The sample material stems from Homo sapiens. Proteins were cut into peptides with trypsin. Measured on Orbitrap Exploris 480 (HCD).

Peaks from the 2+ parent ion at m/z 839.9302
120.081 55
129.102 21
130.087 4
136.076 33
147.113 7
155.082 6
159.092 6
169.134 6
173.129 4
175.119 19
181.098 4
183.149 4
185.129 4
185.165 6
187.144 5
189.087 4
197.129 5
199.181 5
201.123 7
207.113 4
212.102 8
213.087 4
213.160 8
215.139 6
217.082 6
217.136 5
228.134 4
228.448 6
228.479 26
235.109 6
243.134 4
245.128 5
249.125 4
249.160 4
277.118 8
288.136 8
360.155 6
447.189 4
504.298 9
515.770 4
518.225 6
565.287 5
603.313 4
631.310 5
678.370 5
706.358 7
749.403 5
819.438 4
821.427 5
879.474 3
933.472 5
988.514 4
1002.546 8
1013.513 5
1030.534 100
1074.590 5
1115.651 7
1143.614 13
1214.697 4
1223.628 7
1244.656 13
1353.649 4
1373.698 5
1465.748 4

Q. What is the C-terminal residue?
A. Arginine (R).

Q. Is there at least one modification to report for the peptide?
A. None to report.

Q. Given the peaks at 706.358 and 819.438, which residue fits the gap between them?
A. The interval measures 113.080 and matches leucine or isoleucine (L/I), residue mass 113.084.

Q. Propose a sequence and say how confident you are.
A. ASFETLPNISDLCLR (confident, 99%)

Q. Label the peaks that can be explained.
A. 120.081 = Imm-F | 173.129 = int(IS-CO) | 175.119 = y1 | 187.144 = int(TL-CO) | 197.129 = int(TL-H2O) | 201.123 = int(IS) | 207.113 = int(SF-CO) | 212.102 = int(PN) | 215.139 = int(TL) | 228.134 = int(NI) | 235.109 = int(SF) | 249.125 = int(FE-CO) | 277.118 = int(FE) | 288.136 = b3-H2O | 504.298 = y4 | 515.770 = y9²⁺ | 518.225 = b5-H2O | 631.310 = b6-H2O | 706.358 = y6 | 819.438 = y7 | 933.472 = y8 | 1013.513 = y9-NH3 | 1030.534 = y9 | 1143.614 = y10 | 1244.656 = y11 | 1373.698 = y12

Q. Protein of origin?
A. Mitochondrial fission regulator 1-like (MTFR1L, Q9H019), residues 40 to 54.

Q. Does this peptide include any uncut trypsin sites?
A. No, none.